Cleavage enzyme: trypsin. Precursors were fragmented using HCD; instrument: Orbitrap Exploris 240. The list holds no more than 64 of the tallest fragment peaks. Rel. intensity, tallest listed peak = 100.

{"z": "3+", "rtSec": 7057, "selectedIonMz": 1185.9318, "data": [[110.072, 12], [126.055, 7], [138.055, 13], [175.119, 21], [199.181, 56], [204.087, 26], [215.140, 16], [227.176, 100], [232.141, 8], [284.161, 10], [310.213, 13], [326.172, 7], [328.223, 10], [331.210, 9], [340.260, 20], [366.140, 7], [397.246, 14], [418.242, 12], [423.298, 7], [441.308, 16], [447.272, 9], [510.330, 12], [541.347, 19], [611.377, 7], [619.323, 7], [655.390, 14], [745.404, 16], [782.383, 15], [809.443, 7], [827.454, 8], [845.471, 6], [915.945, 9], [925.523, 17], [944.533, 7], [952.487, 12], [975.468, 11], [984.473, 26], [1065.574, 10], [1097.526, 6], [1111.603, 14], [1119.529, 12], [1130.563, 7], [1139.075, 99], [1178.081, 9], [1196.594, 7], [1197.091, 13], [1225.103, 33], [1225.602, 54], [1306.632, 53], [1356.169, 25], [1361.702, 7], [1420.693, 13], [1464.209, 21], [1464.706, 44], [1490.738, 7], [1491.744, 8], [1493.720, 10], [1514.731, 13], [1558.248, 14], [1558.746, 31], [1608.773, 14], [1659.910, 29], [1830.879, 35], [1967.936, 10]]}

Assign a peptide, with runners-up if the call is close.
ILLTSTSEVYGDPLEHPQTEAYWGNVNPIGVR [near certain, 99%]

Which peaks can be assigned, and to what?
175.119 -> y(1), 331.210 -> y(3), 541.347 -> y(5), 655.390 -> y(6), 925.523 -> y(9), 1111.603 -> y(10), 1139.075 -> y(20)^2, 1196.594 -> y(21)^2, 1225.103 -> y(22)^2, 1306.632 -> y(23)^2, 1356.169 -> y(24)^2, 1420.693 -> y(25)^2, 1464.209 -> y(26)^2, 1514.731 -> y(27)^2, 1558.248 -> y(28)^2, 1608.773 -> y(29)^2, 227.176 -> b(2), 340.260 -> b(3), 441.308 -> b(4), 845.471 -> b(8), 944.533 -> b(9), 1130.563 -> y(20)-17^2, 423.298 -> b(4)-18, 510.330 -> b(5)-18, 611.377 -> b(6)-18, 827.454 -> b(8)-18, 1097.526 -> b(20)-17^2, 199.181 -> a(2), 215.140 -> int. LT, 310.213 -> int. LLT-18, 326.172 -> int. DPL, 328.223 -> int. LLT, 110.072 -> imm. H, 1197.091 -> y(21)^2 13C, 1225.602 -> y(22)^2 13C, 1464.706 -> y(26)^2 13C, 1558.746 -> y(28)^2 13C

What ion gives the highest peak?
The signal at m/z 227.176 is annotated b(2): the first 2 residues (IL), charge 1+.

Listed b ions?
b2, b3, b4, b8 and b9.

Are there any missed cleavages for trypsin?
The peptide contains none.